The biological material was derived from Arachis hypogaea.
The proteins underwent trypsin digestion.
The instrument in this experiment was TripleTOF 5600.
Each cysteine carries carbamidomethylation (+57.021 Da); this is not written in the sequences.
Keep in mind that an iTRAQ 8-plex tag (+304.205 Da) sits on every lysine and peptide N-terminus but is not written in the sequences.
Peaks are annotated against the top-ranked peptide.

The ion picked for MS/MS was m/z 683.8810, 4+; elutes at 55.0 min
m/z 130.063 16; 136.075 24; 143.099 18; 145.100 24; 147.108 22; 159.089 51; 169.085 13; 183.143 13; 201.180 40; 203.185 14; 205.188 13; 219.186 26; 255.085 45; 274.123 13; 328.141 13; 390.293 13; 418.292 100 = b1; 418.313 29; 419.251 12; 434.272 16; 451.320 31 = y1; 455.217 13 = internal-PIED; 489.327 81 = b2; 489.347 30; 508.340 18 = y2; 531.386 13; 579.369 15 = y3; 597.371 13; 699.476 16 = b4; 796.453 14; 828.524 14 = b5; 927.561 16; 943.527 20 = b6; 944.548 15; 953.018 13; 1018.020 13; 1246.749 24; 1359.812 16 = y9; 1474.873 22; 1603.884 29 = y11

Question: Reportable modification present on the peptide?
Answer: Modifications to report: none.

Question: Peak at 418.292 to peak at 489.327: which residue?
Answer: Delta = 71.035; match: alanine (A) (residue mass 71.037).

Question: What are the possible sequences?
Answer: LAPIEDWEDLWRPDLAGK - almost certain, 99%

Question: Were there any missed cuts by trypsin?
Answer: No site was missed.